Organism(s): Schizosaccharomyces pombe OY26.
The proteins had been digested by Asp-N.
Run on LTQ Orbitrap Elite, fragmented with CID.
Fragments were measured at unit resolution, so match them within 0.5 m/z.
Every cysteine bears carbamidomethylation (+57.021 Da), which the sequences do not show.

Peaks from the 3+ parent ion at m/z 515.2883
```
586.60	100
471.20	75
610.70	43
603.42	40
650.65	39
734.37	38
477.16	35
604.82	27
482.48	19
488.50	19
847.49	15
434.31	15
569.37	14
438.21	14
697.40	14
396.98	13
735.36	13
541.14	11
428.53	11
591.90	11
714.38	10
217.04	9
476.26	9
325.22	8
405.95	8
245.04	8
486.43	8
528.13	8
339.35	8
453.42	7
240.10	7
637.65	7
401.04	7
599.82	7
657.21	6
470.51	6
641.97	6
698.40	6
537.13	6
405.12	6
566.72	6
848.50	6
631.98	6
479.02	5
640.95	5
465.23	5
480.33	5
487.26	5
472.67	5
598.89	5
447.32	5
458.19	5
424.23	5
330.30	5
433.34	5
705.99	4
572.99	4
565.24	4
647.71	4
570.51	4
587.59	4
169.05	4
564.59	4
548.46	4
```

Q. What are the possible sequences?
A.
  DEKPVKLMVRTEV: 99%

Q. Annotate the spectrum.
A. 586.60 [y10 2+], 471.20 [b8 2+], 603.42 [y5], 650.65 [y11 2+], 734.37 [y6], 477.16 [y12 3+], 488.50 [y8 2+], 847.49 [y7], 434.31 [y11 3+], 569.37 [b5], 697.40 [b6], 396.98 [b7-H2O 2+], 735.36 [y6 isotope], 714.38 [b12 2+], 217.04 [a2], 405.95 [b7 2+], 245.04 [b2], 698.40 [b6 isotope], 848.50 [y7 isotope], 598.89 [b10 2+], 424.23 [y7 2+], 570.51 [b5 isotope]

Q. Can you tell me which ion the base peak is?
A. m/z: 586.60 | Ion: y10 2+ | Description: the last 10 residues (PVKLMVRTEV), charge 2+

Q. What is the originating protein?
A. Eukaryotic translation initiation factor 3 subunit D (moe1, O94236), residues 388 to 400.

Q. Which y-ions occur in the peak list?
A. y5, y6, y7, y8, y10, y11 and y12.